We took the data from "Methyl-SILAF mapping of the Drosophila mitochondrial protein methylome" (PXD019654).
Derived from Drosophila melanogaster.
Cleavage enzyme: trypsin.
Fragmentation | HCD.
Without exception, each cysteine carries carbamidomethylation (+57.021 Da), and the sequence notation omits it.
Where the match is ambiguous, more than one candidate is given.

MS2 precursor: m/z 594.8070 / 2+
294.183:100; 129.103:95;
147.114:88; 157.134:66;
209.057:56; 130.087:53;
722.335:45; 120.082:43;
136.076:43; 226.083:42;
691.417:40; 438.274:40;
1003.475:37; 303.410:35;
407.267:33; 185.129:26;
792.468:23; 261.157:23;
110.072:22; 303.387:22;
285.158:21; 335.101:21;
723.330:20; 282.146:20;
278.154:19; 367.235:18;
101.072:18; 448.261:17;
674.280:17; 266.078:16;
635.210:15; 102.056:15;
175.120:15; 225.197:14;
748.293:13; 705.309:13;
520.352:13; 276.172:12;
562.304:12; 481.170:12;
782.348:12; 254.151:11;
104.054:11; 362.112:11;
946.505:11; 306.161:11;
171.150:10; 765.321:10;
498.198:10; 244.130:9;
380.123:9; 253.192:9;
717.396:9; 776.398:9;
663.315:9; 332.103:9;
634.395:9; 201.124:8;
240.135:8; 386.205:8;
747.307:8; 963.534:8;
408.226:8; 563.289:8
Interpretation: (-17.03)-QNGNTGNLIFK (99%)
Modified residues: cyclisation to pyroglutamate on the N-terminus | Monoisotopic mass: 1187.5935 Da | Precursor error: +5.0 ppm | Bond coverage: 8 of 10 | Protein: GH23390p (Dmel\CG6028, Q95SI7) | Position in protein: 222-232 | Species: Drosophila melanogaster
Annotation: 294.183 = y2 | 129.103 = y1-H2O | 147.114 = y1 | 209.057 = b2-NH3 | 130.087 = y1-NH3 | 120.082 = F immonium | 226.083 = b2 | 691.417 = y6 | 407.267 = y3 | 792.468 = y7 | 285.158 = internal-GNL | 101.072 = Q immonium | 266.078 = b3-NH3 | 520.352 = y4 | 276.172 = y2-H2O | 481.170 = b5-NH3 | 782.348 = b8 | 946.505 = y9-NH3 | 765.321 = b8-NH3 | 498.198 = b5 | 380.123 = b4-NH3 | 634.395 = y5 | 386.205 = internal-TGNL | 963.534 = y9